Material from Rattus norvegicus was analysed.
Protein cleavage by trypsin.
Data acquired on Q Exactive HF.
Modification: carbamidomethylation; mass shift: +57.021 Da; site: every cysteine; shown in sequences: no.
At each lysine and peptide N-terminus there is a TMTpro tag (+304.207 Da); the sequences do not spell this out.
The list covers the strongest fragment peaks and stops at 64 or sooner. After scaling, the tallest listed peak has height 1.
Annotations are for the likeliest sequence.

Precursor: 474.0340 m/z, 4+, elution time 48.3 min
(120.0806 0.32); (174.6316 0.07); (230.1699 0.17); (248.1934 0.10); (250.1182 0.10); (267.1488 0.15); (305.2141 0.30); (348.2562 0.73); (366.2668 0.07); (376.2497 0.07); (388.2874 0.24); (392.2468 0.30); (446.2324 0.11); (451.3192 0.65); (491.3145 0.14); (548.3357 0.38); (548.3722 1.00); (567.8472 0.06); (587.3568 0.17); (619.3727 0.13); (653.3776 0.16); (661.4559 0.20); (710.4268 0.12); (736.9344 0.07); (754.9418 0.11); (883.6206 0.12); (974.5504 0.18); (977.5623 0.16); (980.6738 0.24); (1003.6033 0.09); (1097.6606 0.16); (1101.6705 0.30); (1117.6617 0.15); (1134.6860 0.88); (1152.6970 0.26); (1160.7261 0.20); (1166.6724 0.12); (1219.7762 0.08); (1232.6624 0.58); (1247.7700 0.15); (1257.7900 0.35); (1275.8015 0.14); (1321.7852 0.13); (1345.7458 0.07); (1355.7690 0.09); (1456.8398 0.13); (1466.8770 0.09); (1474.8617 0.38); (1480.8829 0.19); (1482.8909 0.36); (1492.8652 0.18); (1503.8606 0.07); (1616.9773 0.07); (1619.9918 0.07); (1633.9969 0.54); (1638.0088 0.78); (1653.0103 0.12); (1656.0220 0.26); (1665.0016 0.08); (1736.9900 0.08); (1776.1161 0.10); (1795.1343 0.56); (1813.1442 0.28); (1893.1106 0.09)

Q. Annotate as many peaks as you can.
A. {"whole tag": 305.2141, "y_1": 451.3192, "y_2": 548.3722, "b_5-H3PO4++": 567.8472, "b_3-H3PO4": 587.3568, "y_3": 661.4559, "b_5-H3PO4": 1134.6860, "b_5": 1232.6624, "b_6-H3PO4": 1247.7700, "b_6": 1345.7458, "precursor": 1893.1106}

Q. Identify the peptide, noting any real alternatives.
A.
1) RGS(ph)KDLPK (prob. 0.99)

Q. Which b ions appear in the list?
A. b5 and b6.